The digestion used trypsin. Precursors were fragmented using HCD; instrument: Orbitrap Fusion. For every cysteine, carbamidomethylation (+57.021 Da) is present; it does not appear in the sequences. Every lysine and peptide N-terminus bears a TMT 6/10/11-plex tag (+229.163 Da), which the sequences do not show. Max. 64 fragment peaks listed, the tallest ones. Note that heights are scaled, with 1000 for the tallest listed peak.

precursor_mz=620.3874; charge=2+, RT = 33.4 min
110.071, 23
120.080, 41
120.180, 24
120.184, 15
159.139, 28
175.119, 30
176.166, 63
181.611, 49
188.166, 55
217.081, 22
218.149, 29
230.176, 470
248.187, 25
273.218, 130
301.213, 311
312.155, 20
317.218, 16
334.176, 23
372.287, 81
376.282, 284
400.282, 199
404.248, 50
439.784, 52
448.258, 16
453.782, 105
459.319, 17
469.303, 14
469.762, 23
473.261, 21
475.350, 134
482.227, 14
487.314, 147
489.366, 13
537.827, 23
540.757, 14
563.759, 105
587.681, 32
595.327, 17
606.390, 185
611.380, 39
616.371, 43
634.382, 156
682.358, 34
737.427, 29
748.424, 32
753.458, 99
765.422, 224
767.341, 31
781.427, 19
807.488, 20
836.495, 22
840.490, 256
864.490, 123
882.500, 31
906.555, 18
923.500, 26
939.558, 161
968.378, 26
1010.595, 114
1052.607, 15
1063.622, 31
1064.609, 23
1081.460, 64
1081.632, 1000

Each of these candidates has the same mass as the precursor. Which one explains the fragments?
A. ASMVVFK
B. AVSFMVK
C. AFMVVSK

The answer is B.

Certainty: 0.99
Ions assigned: 301.213 b1, 376.282 y1, 840.490 y5, 765.422 b5, 400.282 b2, 606.390 y3, 939.558 y6, 634.382 b4, 487.314 b3, 475.350 y2, 273.218 a1, 864.490 b6, 753.458 y4, 372.287 a2, 616.371 b4-H2O, 120.080 F immonium, 611.380 precursor-H2O^2, 737.427 a5, 836.495 a6, 459.319 a3, 469.303 b3-H2O